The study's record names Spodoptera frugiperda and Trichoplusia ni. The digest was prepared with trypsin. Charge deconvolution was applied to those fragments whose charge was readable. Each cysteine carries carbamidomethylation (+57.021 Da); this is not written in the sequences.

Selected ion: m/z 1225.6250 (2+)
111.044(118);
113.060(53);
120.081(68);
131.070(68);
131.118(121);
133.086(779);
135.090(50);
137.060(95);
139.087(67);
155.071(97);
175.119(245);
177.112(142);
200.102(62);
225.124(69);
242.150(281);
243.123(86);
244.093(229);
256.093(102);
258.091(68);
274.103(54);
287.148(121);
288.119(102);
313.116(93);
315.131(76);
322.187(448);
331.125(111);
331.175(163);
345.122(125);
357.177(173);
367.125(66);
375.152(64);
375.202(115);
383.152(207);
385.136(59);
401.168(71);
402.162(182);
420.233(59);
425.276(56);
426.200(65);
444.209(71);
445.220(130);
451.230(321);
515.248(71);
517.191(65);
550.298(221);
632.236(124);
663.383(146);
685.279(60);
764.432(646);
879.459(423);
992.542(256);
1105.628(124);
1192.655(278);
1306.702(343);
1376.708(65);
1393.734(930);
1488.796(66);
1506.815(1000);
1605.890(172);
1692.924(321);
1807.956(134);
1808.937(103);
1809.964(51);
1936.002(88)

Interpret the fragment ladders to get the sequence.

Precursor: m/z 1225.6250; charge: 2+; neutral mass: 2449.235 Da.

y ladder from the C-terminus, baseline water + proton = 19.018:
y1 175.119: +156.101 = R
y2 322.187: +147.068 = F
y3 451.230: +129.043 = E
y4 550.298: +99.068 = V
y5 663.383: +113.085 = L/I
y6 764.432: +101.049 = T
y7 879.459: +115.027 = D
y8 992.542: +113.083 = L/I
y9 1105.628: +113.086 = L/I
y10 1192.655: +87.027 = S
y11 1306.702: +114.047 = N
y12 1393.734: +87.032 = S
y13 1506.815: +113.081 = L/I
y14 1605.890: +99.075 = V
y15 1692.924: +87.034 = S
y16 1807.956: +115.032 = D
y17 1936.002: +128.046 = Q
Gap from the last y ion to MH+: 514.24 = a stretch of undetermined residues

b ions read from the N-terminal end; the starting point is a proton (1.007):
b2 242.150: +241.143 = a gap (could be L/I + Q, in either order)
b3 357.177: +115.027 = D
b4 444.209: +87.032 = S
b5 515.248: +71.039 = A

The steps fix [241.143]DSAQDSVLSNSLLDTLVEFR, where a mass stands for residues that they leave open. L is written for L/I.

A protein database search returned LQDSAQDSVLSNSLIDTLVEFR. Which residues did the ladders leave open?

The gap of 241.143 is LQ, calculated 241.143.
Its calculated mass is 2449.234 Da, and the precursor gives 2449.235.

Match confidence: very strong
Labelled peaks: y1+ at 175.119; y2+ at 322.187; y3+ at 451.230; y4+ at 550.298; y5+ at 663.383; y6+ at 764.432; y7+ at 879.459; y8+ at 992.542; y9+ at 1105.628; y10+ at 1192.655; y11+ at 1306.702; y12+ at 1393.734; y13+ at 1506.815; y14+ at 1605.890; y15+ at 1692.924; y16+ at 1807.956; y17+ at 1936.002; b2+ at 242.150; b3+ at 357.177; b4+ at 444.209; b5+ at 515.248; y12-NH3+ at 1376.708; y13-H2O+ at 1488.796; b2-NH3+ at 225.124; b4-H2O+ at 426.200; internal-AQ at 200.102; internal-QD at 244.093; internal-DSA-H2O at 256.093; internal-DSA at 274.103; internal-QDS-H2O at 313.116; internal-AQD at 315.131; internal-QDS at 331.125; internal-QDSA at 402.162; Imm-F at 120.081